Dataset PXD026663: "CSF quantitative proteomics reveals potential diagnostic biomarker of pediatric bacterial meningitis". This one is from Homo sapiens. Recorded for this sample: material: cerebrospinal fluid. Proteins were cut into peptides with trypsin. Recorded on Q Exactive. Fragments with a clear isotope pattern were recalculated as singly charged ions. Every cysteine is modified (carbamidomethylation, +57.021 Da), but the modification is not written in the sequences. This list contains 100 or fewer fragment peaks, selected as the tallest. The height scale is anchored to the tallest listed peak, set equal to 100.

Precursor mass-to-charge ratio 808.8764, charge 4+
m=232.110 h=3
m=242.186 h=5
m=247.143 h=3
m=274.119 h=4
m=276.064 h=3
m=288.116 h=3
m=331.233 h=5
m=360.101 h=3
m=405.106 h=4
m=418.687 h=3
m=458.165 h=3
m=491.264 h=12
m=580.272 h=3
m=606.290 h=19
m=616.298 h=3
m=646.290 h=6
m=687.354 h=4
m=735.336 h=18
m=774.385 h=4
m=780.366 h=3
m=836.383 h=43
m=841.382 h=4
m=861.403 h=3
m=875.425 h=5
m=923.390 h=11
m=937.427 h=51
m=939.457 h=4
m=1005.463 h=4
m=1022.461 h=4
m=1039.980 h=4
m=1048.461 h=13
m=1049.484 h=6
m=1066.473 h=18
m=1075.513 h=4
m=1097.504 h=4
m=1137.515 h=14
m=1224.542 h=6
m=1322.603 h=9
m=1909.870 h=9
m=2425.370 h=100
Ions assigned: 331.233 y3; 491.264 y4; 606.290 y5; 735.336 y6; 836.383 y7; 937.427 y8; 1066.473 y9; 1137.515 y10; 1224.542 y11; 242.186 b2; 646.290 b5; 418.687 b6^2; 923.390 b7; 1022.461 b8; 1322.603 b11; 875.425 b15^2; 1909.870 b16; 1048.461 y9-18; 1097.504 y20-17^2; 1039.980 b18-17^2; 274.119 int CI; 276.064 int CD; 405.106 int CDE
Top candidate: LKCDEW(+3.99)SVNSVGKIECVSAETTEDCIAK - fairly confident
Formula: C133H218N36O51S3
Theoretical neutral mass: 3231.4734 Da
Bond coverage: 17 of 27
From protein: Serotransferrin (TF, P02787)
Order not shown by the fragments: L1-K2, C3-E5, N9-V11, G12-E15, I26-K28